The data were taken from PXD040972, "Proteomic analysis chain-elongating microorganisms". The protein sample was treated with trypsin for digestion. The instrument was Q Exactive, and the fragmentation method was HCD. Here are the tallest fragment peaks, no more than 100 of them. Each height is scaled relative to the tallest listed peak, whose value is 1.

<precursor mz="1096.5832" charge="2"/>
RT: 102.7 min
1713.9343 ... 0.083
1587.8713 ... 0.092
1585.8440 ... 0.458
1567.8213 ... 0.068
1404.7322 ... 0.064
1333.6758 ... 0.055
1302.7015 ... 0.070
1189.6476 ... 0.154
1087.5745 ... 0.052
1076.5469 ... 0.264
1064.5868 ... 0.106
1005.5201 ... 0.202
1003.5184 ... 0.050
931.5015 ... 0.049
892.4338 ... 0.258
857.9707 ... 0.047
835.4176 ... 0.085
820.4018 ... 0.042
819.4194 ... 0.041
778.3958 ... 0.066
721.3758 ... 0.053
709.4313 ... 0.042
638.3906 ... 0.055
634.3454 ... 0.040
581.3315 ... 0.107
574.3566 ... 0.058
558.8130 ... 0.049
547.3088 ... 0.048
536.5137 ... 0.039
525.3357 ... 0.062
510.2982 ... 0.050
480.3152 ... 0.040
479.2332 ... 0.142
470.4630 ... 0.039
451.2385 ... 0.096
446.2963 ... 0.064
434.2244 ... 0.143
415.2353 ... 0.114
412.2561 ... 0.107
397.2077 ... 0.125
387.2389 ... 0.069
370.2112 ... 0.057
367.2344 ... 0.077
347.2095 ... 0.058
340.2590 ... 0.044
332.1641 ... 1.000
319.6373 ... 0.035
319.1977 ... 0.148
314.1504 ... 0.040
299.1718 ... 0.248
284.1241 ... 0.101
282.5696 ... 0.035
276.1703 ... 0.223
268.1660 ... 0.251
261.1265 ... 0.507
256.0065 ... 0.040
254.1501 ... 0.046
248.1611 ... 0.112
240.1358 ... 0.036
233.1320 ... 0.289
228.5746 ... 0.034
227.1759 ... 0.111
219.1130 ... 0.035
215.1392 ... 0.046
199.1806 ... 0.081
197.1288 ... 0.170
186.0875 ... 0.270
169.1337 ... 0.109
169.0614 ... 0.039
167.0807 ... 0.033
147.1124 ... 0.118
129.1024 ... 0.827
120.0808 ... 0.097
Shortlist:
1) M(ox)IAFKPDALIALGGGSSIDATK [confident]
Chemical formula: C97H162N24O31S
Precursor error: -1.8 ppm
Share of listed intensity explained: 78%
Residues the ladder does not order: M1-I2, P6-L9
Peak identities: {"120.0808": "F immonium", "129.1024": "y1-H2O", "147.1124": "y1", "197.1288": "b2-CH4SO", "199.1806": "internal-LI-CO", "219.1130": "internal-AF", "227.1759": "internal-LI", "233.1320": "a2", "248.1611": "y2", "261.1265": "b2", "268.1660": "b3-CH4SO", "276.1703": "internal-FK", "284.1241": "internal-PDA", "299.1718": "internal-ALGG", "314.1504": "b3-H2O", "319.1977": "y3", "332.1641": "b3", "347.2095": "internal-AFK", "397.2077": "internal-PDAL", "415.2353": "b4-CH4SO", "434.2244": "y4", "451.2385": "a4", "479.2332": "b4", "547.3088": "y5", "581.3315": "internal-PDALIA", "634.3454": "y6", "721.3758": "y7", "778.3958": "y8", "835.4176": "y9", "892.4338": "y10", "1003.5184": "b9", "1005.5201": "y11", "1064.5868": "p-CH4SO^2", "1076.5469": "y12", "1087.5745": "p-H2O^2", "1189.6476": "y13", "1567.8213": "y17-H2O", "1585.8440": "y17", "1713.9343": "y18"}